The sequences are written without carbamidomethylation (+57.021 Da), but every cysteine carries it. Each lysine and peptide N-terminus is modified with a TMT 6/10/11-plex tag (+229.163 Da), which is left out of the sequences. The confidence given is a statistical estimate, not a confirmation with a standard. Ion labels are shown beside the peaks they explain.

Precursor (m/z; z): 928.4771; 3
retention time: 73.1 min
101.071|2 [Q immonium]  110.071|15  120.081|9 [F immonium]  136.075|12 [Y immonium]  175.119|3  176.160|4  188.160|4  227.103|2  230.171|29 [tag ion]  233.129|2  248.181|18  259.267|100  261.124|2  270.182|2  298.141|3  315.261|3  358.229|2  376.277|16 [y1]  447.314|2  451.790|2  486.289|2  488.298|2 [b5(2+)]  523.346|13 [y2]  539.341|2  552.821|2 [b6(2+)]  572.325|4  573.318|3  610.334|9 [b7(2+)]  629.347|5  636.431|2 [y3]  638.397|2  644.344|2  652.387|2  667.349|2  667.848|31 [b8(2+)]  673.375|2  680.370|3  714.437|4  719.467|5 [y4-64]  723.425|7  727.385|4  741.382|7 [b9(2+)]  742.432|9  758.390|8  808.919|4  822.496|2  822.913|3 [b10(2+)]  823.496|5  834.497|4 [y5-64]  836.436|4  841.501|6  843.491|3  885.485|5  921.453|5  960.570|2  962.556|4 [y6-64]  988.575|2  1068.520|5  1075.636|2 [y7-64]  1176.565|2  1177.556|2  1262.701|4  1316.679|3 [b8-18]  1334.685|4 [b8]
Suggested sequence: KTGTEEDDFYLQDM(ox)IFK (confidence 0.90)
Mods: oxidation on M14
Monoisotopic mass: 2782.4344 Da
Mass error: -8.9 ppm
Share of listed intensity explained: 37%
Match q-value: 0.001
Source protein: Inner spore coat protein H (cotH, Q45535)
Protein positions: 176-192
Taxon: Bacillus subtilis
Residues whose order the peaks leave open: K1-E5, L11-M14
Probable second peptide in the scan: QVDGIVFM(ox)GGNITDEHVAEFK/3 at m/z 927.48, with 572.325: b3; 629.347: b4; 652.387: y3; 723.425: y4; 742.432: b5; 822.496: y5; 841.501: b6; 988.575: b7

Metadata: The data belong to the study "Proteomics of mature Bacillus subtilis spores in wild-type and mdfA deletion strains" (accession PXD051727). The biological material was derived from Bacillus subtilis PY79. The sample: strain: PY79; material: mature spores; extract: high pH reversed-phase peptide fraction; fraction: 4. Peptides were generated by digestion with trypsin. The spectra were recorded on Orbitrap Fusion.